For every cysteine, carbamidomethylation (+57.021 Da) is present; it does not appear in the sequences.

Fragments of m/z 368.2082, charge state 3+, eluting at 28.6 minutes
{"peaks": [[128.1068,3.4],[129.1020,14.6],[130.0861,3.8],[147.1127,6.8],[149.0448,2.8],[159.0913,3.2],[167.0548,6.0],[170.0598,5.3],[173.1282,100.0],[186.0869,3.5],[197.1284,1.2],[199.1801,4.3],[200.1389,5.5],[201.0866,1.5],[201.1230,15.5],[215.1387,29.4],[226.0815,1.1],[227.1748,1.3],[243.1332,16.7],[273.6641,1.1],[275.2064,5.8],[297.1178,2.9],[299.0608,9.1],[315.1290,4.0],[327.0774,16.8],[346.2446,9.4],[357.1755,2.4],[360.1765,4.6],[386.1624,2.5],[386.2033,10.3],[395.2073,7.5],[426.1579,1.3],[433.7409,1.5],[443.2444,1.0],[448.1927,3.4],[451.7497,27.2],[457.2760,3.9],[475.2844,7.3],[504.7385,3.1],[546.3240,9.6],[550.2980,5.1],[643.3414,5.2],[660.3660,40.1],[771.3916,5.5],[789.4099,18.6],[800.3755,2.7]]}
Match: SLLENAEAKK
Confidence: 0.99
Formula: C47H83N13O17
Monoisotopic mass: 1101.6030 Da
Mass error: -0.2 ppm
Explained intensity: 83%
Bond coverage: 8 of 9
Protein's organism: Homo sapiens
Precursor neutral mass: 1101.603 Da
Order taken from the database: S1-L2
Fragment annotation: 147.11 (y1), 275.21 (y2), 346.24 (y3), 475.28 (y4), 546.32 (y5), 273.66 (y5(2+)), 660.37 (y6), 789.41 (y7), 395.21 (y7(2+)), 451.75 (y8(2+)), 201.12 (b2), 443.24 (b4), 129.10 (y1-H2O), 130.09 (y1-NH3), 457.28 (y4-H2O), 643.34 (y6-NH3), 771.39 (y7-H2O), 386.20 (y7-H2O(2+)), 173.13 (a2), 186.09 (NA internal), 199.18 (LL-CO internal), 200.14 (AK internal), 201.09 (AE internal), 215.14 (LE-CO internal), 227.17 (LL internal), 243.13 (LE internal), 297.12 (ENA-H2O internal), 315.13 (ENA internal), 357.18 (LEN internal)

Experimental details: The sample comes from Homo sapiens. Proteolysis: trypsin. The spectra were recorded with HCD fragmentation.